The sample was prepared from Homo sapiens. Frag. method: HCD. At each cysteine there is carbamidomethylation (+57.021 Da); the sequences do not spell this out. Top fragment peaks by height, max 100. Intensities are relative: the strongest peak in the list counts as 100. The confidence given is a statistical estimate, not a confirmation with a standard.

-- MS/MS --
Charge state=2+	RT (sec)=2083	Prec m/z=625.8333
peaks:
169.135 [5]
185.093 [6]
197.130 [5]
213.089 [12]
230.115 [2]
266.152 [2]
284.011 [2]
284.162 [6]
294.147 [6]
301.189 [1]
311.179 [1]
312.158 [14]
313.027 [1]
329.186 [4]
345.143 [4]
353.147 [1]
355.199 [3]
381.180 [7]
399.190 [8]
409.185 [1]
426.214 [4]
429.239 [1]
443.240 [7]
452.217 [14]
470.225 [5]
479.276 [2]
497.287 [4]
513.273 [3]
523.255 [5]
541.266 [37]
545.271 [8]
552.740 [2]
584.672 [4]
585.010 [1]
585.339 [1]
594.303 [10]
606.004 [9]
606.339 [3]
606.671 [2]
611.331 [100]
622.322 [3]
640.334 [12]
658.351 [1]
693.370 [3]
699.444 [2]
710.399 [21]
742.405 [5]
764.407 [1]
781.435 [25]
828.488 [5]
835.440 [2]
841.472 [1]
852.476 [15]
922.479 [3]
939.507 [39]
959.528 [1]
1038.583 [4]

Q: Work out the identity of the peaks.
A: y(4) (443.240) | y(6) +PA (611.331) | y(7) +V (710.399) | y(8) +A (781.435) | y(9) +A (852.476) | y(10) +S (939.507) | y(11) +V (1038.583) | b(2) +DP (213.089) | b(3) +V (312.158) | b(4) +S (399.190) | b(5) +A (470.225) | b(6) +A (541.266) | b(7) +V (640.334) | y(4)-NH3 (426.214) | y(6)-NH3 (594.303) | y(7)-NH3 (693.370) | y(8)-NH3 (764.407) | y(10)-NH3 (922.479) | b(3)-H2O (294.147) | b(4)-H2O (381.180) | b(5)-H2O (452.217) | b(6)-H2O (523.255) | b(7)-H2O (622.322) | a(2) (185.093) | a(3) (284.162) | a(6) (513.273) | int. PV-CO (169.135) | int. PV (197.130) | int. SAA (230.115) | int. PAP (266.152) | int. VSAA (329.186) | int. PVSA (355.199) | int. PAPGR (479.276)

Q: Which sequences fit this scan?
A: DPVSAAVPAPGRN, 99%

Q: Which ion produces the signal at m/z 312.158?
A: The ion at m/z 312.158 is b(3), corresponding to the first 3 residues (DPV), charge 1+.

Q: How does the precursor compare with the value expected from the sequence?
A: Theoretical m/z = 625.8280, thus error = +8.4 ppm.

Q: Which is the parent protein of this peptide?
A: Rho GTPase-activating protein 17 (ARHGAP17, Q68EM7), residues 581 to 593.